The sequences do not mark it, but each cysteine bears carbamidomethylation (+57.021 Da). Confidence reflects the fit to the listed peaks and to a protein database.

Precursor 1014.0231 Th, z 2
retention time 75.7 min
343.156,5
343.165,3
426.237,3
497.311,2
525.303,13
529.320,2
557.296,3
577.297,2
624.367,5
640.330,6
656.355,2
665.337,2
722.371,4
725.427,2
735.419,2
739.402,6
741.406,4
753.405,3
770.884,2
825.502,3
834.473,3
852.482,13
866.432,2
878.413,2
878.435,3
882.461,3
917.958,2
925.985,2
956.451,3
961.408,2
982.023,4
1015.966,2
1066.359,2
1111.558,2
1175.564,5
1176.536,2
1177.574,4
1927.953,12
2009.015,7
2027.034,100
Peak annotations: 878.44: y8, 1175.56: y11, 866.43: y16++, 1927.95: y18, 525.30: b5, 624.37: b6, 739.40: b7, 852.48: b8, 1111.56: y11-CH4SO, 722.37: b7-NH3, 834.47: b8-H2O, 497.31: a5, 982.02: prec-CH4SO++, 2027.03: prec, 343.17: internal QVD, 426.24: internal PVTQ, 640.33: internal PVTQVD
Peptide: VPVTQVDIPAEDGEM[Oxidation]GILK
Assignment confidence: strong
PTMs: oxidation on M15
Molecular formula: C88H147N21O31S
Monoisotopic mass: 2026.0293 Da
Protein: ATP synthase subunit delta, mitochondrial (atp16, Q9P6R6)
Location: 53-71
Species: Schizosaccharomyces pombe
Residues the ladder does not order: P2-V3, T4-Q5, P9-E11, D12-K19

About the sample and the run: Organism(s): Schizosaccharomyces pombe 927. Recorded for this sample: material: mitochondria; extract: anti-cMyc immunoprecipitate. Digestion protease: trypsin. Instrument of acquisition: timsTOF Pro.